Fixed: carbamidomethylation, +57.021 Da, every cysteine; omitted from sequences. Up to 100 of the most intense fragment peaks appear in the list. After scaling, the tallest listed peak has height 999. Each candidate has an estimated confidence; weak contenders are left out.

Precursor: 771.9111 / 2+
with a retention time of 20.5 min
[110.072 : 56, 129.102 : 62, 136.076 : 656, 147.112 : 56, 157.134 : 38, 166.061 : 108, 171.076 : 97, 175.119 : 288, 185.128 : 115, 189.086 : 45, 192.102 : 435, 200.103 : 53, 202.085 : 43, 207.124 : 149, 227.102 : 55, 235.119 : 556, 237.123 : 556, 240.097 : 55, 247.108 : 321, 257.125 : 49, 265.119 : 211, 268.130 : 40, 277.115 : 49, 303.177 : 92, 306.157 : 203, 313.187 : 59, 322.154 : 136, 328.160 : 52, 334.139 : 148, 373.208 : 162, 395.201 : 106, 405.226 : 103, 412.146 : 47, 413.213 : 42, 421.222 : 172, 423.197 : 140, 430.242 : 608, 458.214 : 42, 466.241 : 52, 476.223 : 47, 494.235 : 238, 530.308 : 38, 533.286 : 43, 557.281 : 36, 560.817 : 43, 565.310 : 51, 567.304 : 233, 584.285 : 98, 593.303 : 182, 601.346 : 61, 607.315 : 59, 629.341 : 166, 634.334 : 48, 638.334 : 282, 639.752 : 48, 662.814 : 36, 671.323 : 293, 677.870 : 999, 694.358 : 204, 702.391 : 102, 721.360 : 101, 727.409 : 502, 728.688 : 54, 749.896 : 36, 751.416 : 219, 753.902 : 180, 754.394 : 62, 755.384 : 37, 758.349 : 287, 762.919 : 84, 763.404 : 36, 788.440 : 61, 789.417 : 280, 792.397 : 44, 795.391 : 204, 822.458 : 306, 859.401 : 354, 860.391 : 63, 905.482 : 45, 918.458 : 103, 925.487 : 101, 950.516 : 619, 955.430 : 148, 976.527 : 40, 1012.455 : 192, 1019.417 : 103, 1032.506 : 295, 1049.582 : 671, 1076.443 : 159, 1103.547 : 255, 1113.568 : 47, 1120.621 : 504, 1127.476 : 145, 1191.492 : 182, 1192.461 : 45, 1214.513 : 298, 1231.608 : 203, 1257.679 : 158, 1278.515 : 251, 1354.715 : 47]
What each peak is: 175.12 -> y1 +R | 430.24 -> y4 +PAS | 567.30 -> y5 +H | 638.33 -> y6 +A | 751.42 -> y7 +L | 822.46 -> y8 +A | 950.52 -> y9 +Q | 1049.58 -> y10 +V | 1120.62 -> y11 +A | 560.82 -> y11 2+ | 1257.68 -> y12 +H | 629.34 -> y12 2+ | 1354.72 -> y13 +P | 677.87 -> y13 2+ | 189.09 -> b2 +ST | 423.20 -> b4 +PH | 494.24 -> b5 +A | 593.30 -> b6 +V | 721.36 -> b7 +Q | 792.40 -> b8 +A | 905.48 -> b9 +L | 976.53 -> b10 +A | 1113.57 -> b11 +H | 413.21 -> y4-NH3 | 171.08 -> b2-H2O | 268.13 -> b3-H2O | 476.22 -> b5-H2O | 395.20 -> a4 | 466.24 -> a5 | 565.31 -> a6 | 763.40 -> precursor-NH3 2+ | 306.16 -> int PHA | 405.23 -> int PHAV | 533.29 -> int PHAVQ | 110.07 -> imm. H
Best match: STPHAVQALAHPASR (prob. 0.99)
PTMs: none | Molecular formula: C66H107N23O20 | Error: +0.9 ppm | Explained intensity: 40% | Cleavages seen: 11 of 14 | Protein match: Non-haem dioxygenase N-terminal domain-containing protein (MXAN_7307, Q1CW03) | Location: 388-402 | Species: Myxococcus xanthus | Residues the ladder does not order: S1-T2, P12-S14
Probable second peptide in the scan: IAQQANESTANIGAR, charge 2, m/z 772.39; its peaks: 185.13 -> b2 | 303.18 -> y3 | 313.19 -> b3 | 702.39 -> y7 | 789.42 -> y8 | 918.46 -> y9 | 1032.51 -> y10 | 1103.55 -> y11 | 1231.61 -> y12

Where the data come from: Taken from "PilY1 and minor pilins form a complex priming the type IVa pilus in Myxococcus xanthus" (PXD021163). organism=Myxococcus xanthus DK 1622. Sample details: strain: DK1622 derivative. Digestion: trypsin. Spectrometer: Q Exactive.